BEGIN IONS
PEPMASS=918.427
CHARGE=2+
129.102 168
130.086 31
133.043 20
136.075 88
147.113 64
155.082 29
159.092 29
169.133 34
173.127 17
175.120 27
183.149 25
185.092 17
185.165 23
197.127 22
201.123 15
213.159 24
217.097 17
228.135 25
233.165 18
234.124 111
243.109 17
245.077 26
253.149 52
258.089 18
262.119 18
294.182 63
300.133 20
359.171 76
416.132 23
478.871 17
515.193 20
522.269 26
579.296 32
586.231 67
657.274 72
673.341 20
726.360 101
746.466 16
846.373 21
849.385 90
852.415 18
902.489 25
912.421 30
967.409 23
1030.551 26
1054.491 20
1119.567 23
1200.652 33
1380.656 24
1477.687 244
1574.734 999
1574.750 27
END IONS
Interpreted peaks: 147.113 [y1+ +K], 294.182 [y2+ +F], 522.269 [y4+ +PM], 579.296 [y5+ +G], 726.360 [y6+ +F], 912.421 [y8+ +AD], 1477.687 [y13+], 1574.734 [y14+ +P], 262.119 [b2+ +NF], 359.171 [b3+ +P], 129.102 [y1-H2O+], 130.086 [y1-NH3+], 234.124 [a2+], 155.082 [internal PG], 136.075 [immonium Y]
Assignment: NFPPGFTYADFGPMFK
How sure: confident, 99%
Mods: none | Formula: C90H118N18O22S | Monoisotopic mass: 1834.8389 Da | Intensity explained: 67% | Backbone bonds with an ion: 8 of 15 | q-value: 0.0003 | Protein: alpha-L-fucosidase (NEMVEDRAFT_v1g120822, A7SJT4) | Residues: 85-100 | Organism: Nematostella vectensis | Residues whose order the peaks leave open: N1-F2, P4-Y8, A9-D10, P13-M14

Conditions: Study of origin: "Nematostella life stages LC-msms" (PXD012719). Sample species: Nematostella vectensis. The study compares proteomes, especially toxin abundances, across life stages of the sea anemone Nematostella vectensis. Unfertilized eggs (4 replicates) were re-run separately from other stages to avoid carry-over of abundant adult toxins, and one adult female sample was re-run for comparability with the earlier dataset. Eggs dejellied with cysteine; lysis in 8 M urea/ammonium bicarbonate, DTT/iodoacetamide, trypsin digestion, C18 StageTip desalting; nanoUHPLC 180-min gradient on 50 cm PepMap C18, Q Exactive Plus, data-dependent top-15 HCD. The peptides come from proteins digested with trypsin. Fragments with a clear isotope pattern were recalculated as singly charged ions.